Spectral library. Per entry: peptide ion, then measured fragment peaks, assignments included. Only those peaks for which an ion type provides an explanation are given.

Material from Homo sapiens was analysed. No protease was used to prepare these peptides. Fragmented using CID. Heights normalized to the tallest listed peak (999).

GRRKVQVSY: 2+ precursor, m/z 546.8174
mz:404.2513 ab:999 b(7)-NH3^2
mz:456.2806 ab:954 b(8)^2
mz:412.7644 ab:834 b(7)^2
mz:447.7693 ab:779 b(8)-NH3^2
mz:447.2756 ab:726 b(8)-H2O^2
mz:723.4055 ab:529 y(6)
mz:708.4259 ab:497 b(6)-NH3
mz:363.2299 ab:448 b(6)^2
mz:269.1134 ab:394 y(2)
mz:580.3687 ab:380 b(5)-NH3
mz:370.2308 ab:353 b(3)
mz:879.5046 ab:346 y(7)
How sure: 0.99

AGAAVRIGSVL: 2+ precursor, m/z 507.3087
mz:441.7598 ab:999 b(10)^2
mz:432.7536 ab:961 b(10)-H2O^2
mz:882.5120 ab:654 b(10)
mz:696.4160 ab:551 b(8)
mz:644.4101 ab:536 y(6)
mz:743.4787 ab:440 y(7)
mz:526.3090 ab:347 b(6)
mz:783.4508 ab:291 b(9)
mz:639.3940 ab:263 b(7)
mz:488.3091 ab:225 y(5)
mz:814.5177 ab:199 y(8)
mz:318.2021 ab:160 y(3)
How sure: 0.99

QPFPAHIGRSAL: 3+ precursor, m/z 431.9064
mz:461.2667 ab:999 y(9)^2
mz:503.2939 ab:177 y(5)
mz:616.3779 ab:154 y(6)
mz:330.6659 ab:135 b(6)-H2O^2
mz:534.8010 ab:132 y(10)^2
mz:523.2661 ab:107 b(5)-H2O
mz:660.3257 ab:82 b(6)-H2O
mz:412.7405 ab:55 y(8)^2
mz:356.1606 ab:49 b(3)-NH3
mz:356.8693 ab:47 y(10)^3
mz:377.2208 ab:45 y(7)^2
mz:387.2090 ab:24 b(7)-H2O^2
mz:209.0923 ab:23 b(2)-NH3
mz:208.1087 ab:19 b(2)-H2O
How sure: 0.99

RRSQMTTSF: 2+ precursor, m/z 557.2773
mz:474.7378 ab:999 b(8)^2
mz:743.3629 ab:681 b(6)-NH3
mz:642.3148 ab:601 b(5)-NH3
mz:844.4103 ab:544 b(7)-NH3
mz:253.1182 ab:428 y(2)
mz:465.7326 ab:378 b(8)-H2O^2
mz:511.2749 ab:335 b(4)-NH3
mz:466.2268 ab:310 b(8)-NH3^2
mz:431.2223 ab:269 b(7)^2
mz:931.4442 ab:262 b(8)-NH3
mz:313.2096 ab:224 b(2)
mz:422.2163 ab:223 b(7)-H2O^2
mz:380.6979 ab:142 b(6)^2
mz:296.1827 ab:140 b(2)-NH3
How sure: 0.99